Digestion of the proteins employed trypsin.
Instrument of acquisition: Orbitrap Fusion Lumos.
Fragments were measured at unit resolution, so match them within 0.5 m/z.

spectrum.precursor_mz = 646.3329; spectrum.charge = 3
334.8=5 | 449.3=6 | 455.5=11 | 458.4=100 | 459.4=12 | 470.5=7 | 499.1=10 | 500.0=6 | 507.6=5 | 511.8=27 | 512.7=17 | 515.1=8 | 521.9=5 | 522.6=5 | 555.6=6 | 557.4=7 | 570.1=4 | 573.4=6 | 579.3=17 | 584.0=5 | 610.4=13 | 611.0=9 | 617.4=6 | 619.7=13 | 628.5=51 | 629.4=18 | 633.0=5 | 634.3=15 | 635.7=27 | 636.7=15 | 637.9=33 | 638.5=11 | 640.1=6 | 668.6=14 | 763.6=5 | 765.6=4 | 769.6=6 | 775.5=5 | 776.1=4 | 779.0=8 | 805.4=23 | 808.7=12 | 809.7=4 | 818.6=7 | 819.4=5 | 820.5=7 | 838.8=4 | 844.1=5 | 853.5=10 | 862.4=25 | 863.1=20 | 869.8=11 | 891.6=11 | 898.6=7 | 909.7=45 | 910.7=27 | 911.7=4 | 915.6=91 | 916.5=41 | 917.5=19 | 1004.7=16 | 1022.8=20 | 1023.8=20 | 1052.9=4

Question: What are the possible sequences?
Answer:
* TINPELLQIPSDM[Oxidation]FFR	99%

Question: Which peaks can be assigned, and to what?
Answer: {"455.5": "b8²⁺", "458.4": "y7²⁺", "515.1": "y8²⁺", "555.6": "b5", "579.3": "y9²⁺", "635.7": "y10²⁺", "668.6": "b6", "763.6": "b7-H2O", "805.4": "y13²⁺", "808.7": "b14²⁺", "818.6": "y6", "819.4": "y6 13C", "862.4": "y14²⁺", "891.6": "b8-H2O", "898.6": "y7-NH3", "909.7": "b8", "910.7": "b8 13C", "915.6": "y7", "916.5": "y7 13C", "1004.7": "b9-H2O", "1022.8": "b9"}

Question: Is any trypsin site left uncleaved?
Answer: Zero missed sites.

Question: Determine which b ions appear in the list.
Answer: b5, b6, b8, b9 and b14.

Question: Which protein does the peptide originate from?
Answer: Carbonic anhydrase (SELMODRAFT_147542, D8RJ33), residues 158 to 173.